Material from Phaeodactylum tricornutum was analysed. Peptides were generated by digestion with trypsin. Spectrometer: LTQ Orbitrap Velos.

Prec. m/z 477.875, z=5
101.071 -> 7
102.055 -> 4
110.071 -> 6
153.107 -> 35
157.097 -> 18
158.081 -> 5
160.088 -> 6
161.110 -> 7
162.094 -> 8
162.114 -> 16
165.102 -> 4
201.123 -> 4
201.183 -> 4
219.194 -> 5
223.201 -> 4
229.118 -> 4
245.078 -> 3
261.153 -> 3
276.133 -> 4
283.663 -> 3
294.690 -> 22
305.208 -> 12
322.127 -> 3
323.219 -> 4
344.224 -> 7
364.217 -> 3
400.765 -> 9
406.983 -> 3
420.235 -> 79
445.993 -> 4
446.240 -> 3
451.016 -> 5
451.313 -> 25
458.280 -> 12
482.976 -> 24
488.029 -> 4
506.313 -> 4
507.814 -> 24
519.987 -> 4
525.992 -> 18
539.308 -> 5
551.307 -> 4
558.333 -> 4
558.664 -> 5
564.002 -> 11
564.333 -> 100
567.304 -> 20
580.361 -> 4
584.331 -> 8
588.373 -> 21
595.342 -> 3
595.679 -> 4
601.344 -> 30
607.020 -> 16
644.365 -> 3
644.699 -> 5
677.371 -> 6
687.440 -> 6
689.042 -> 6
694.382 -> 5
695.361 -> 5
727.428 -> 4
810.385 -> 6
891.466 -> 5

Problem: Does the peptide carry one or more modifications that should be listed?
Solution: Yes. Mods: an iTRAQ 8-plex tag on the N-terminus, an iTRAQ 8-plex tag on K6 and an iTRAQ 8-plex tag on K12.

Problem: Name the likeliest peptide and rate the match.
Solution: (itraq8)-DFQDEK(itraq8)VDIVHK(itraq8) (confidence 99%)

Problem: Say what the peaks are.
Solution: 101.07 [immonium Q], 102.06 [immonium E], 110.07 [immonium H], 201.12 [internal-DI-28], 229.12 [internal-DI], 276.13 [internal-FQ], 294.69 [y2^2], 305.21 [intact tag], 344.22 [y3^2], 400.77 [y4^2], 420.24 [b1], 451.31 [y1], 458.28 [y5^2], 482.98 [y7^3], 507.81 [y6^2], 525.99 [y8^3], 539.31 [a2], 564.33 [y9^3], 567.30 [b2], 588.37 [y2], 607.02 [y10^3], 677.37 [internal-DEK(itraq8)], 687.44 [y3], 695.36 [b3], 810.39 [b4]

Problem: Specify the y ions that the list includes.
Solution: y1, y2, y3, y4, y5, y6, y7, y8, y9 and y10.